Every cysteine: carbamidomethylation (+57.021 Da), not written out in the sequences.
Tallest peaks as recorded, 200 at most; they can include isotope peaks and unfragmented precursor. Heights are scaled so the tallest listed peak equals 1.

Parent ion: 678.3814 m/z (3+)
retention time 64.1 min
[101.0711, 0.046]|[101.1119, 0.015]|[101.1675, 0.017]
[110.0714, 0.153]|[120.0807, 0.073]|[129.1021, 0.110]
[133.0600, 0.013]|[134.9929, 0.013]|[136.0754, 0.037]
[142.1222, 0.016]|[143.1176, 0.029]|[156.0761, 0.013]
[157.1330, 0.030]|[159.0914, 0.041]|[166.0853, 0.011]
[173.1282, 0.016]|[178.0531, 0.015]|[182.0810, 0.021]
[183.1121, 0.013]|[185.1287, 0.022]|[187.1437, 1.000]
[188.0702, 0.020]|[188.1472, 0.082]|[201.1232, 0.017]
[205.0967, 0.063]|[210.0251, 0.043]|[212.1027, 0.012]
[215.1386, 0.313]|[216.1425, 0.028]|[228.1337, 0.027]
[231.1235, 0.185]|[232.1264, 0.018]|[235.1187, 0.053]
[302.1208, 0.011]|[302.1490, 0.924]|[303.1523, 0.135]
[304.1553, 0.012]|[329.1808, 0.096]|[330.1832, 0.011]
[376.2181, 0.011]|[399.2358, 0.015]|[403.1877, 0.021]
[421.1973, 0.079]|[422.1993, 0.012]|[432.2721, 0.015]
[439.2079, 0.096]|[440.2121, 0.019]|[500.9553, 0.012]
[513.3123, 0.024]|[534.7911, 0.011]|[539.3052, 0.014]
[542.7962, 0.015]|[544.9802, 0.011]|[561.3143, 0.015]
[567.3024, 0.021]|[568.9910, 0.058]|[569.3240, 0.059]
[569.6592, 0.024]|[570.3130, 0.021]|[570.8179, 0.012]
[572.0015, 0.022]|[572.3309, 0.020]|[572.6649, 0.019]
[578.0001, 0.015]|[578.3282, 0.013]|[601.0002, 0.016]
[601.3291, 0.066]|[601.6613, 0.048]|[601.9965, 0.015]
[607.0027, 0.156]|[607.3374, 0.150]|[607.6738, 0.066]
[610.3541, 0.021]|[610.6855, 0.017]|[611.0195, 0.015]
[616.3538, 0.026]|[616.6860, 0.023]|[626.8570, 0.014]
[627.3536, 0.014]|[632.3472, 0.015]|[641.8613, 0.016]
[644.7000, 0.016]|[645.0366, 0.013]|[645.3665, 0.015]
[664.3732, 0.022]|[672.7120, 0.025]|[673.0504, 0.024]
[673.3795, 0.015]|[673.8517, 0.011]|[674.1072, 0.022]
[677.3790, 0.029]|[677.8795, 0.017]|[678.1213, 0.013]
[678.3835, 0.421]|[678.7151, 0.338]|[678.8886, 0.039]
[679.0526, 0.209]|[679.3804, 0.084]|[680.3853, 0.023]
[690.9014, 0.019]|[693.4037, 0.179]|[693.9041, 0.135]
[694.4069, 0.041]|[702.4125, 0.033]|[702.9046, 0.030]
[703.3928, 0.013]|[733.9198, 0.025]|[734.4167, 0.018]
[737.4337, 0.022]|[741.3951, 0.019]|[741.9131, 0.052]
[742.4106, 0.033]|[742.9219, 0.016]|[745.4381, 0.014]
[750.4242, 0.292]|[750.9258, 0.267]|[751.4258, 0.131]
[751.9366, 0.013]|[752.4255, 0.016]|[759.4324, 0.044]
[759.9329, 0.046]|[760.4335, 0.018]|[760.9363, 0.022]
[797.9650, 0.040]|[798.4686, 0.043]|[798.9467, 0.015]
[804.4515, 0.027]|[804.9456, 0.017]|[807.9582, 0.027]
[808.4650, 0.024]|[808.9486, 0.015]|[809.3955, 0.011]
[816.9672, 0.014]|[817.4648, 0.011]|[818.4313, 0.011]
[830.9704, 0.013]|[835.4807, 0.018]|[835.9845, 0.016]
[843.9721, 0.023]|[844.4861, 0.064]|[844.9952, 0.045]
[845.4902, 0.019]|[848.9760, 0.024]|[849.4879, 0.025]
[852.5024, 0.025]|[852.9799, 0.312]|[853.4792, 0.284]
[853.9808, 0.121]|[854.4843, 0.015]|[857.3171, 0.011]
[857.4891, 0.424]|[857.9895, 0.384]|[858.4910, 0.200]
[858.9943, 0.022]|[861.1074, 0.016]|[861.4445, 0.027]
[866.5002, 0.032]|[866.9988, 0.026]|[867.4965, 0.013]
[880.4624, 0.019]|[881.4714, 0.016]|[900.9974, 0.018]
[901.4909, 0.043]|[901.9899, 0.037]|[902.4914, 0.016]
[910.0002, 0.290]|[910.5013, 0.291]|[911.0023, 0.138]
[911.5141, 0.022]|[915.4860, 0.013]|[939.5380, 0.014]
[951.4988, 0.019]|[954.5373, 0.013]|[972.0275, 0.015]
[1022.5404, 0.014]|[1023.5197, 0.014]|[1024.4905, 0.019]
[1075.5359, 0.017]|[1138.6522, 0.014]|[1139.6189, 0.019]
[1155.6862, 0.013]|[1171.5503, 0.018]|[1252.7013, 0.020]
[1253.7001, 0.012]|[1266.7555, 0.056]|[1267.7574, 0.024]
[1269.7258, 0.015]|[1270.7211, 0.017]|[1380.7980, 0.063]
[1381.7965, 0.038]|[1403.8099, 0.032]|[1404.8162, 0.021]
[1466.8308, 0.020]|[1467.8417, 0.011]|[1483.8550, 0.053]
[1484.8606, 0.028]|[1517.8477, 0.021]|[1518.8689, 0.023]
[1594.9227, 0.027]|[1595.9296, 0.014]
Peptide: TINPSKRITAAEALKHPW
Certainty: 0.98
Chemical formula: C92H149N27O25
Share of listed intensity explained: 65%
Bonds covered: 13 of 17
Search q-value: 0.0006
Protein: Calcium/calmodulin-dependent protein kinase type II subunit alpha (CAMK2A, Q9UQM7)
Residues: 253-270
Precursor neutral mass: 2032.122 Da
Annotated peaks: 110.0714 imm(H), 157.1330 int. AL-CO, 159.0914 imm(W), 185.1287 int. AL, 187.1437 a2, 188.1472 a2 M+1, 205.0967 y1, 212.1027 int. NP, 215.1386 b2, 216.1425 b2 M+1, 228.1337 int. IN, 235.1187 int. HP, 302.1490 y2, 303.1523 y2 M+1, 304.1553 y2 M+2, 329.1808 b3, 330.1832 b3 M+1, 376.2181 y6(2+), 399.2358 b7(2+), 421.1973 y3-H2O, 422.1993 y3-H2O M+1, 439.2079 y3, 440.2121 y3 M+1, 567.3024 y4, 568.9910 y15(3+), 569.3240 y15(3+) M+1, 569.6592 y15(3+) M+2, 607.0027 y16(3+), 607.3374 y16(3+) M+1, 607.6738 y16(3+) M+2, 641.8613 b12(2+), 644.7000 y17(3+), 645.0366 y17(3+) M+1, 645.3665 y17(3+) M+2, 678.3835 precursor(3+), 678.7151 precursor(3+) M+1, 679.0526 precursor(3+) M+2, 733.9198 b14(2+), 734.4167 b14(2+) M+1, 797.9650 b15(2+), 798.4686 b15(2+) M+1, 804.4515 y14(2+), 843.9721 y15-H2O(2+), 852.9799 y15(2+), 853.4792 y15(2+) M+1, 853.9808 y15(2+) M+2, 854.4843 y15(2+) M+3, 857.4891 b16-H2O(2+), 857.9895 b16-H2O(2+) M+1, 858.4910 b16-H2O(2+) M+2, 858.9943 b16-H2O(2+) M+3, 866.5002 b16(2+), 866.9988 b16(2+) M+1, 867.4965 b16(2+) M+2, 880.4624 y7, 881.4714 y7 M+1, 900.9974 y16-H2O(2+), 901.4909 y16-NH3(2+), 901.9899 y16-NH3(2+) M+1, 902.4914 y16-NH3(2+) M+2, 910.0002 y16(2+), 910.5013 y16(2+) M+1, 911.0023 y16(2+) M+2, 951.4988 y8, 1022.5404 y9, 1466.8308 b14, 1467.8417 b14 M+1, 1594.9227 b15, 1595.9296 b15 M+1

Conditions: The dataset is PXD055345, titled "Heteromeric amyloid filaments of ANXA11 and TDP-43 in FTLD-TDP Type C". organism=Homo sapiens. Recorded for this sample: material: prefrontal cortex, sarkosyl-insoluble filament extract; clinical group: FTLD-TDP type C; extract: sarkosyl-insoluble, chymotrypsin digest; fraction: 4. The sample was digested using chymotrypsin. Fragmentation: HCD; instrument: Q Exactive Plus.